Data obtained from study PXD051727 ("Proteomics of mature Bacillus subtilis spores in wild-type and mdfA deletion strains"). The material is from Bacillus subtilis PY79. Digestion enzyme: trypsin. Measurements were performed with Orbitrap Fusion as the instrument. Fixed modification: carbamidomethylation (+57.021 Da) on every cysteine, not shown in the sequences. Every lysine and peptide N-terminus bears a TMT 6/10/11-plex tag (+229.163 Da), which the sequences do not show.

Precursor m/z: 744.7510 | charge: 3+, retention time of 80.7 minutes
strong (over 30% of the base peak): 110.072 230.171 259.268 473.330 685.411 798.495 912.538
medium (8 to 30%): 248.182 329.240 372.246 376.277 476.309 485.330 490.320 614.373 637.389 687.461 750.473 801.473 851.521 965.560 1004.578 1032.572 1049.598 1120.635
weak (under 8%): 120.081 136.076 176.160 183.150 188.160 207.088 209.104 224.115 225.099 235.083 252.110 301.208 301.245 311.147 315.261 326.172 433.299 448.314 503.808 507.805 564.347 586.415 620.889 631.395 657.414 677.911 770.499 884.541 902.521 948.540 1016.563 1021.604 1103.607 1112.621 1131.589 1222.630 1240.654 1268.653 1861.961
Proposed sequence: VFPLDTNNHNTLFGGK (confidence 0.90)
PTMs: only the fixed ones | Precursor error: +9.3 ppm | Share of listed intensity explained: 34% | Backbone bonds with an ion: 12 of 15 | Residues whose order the peaks leave open: P3-D5, N8-H9
Assigned peaks: 110.072 is immonium H; 230.171 is intact tag; 637.389 is y(4); 476.309 is b(2); 376.277 is y(1); 490.320 is y(3); 965.560 is y(7); 801.473 is b(5); 329.240 is b(1); 851.521 is y(6); 750.473 is y(5); 301.245 is a(1); 433.299 is y(2); 120.081 is immonium F; 1016.563 is b(7); 902.521 is b(6); 948.540 is y(7)-17; 448.314 is a(2); 326.172 is internal PLD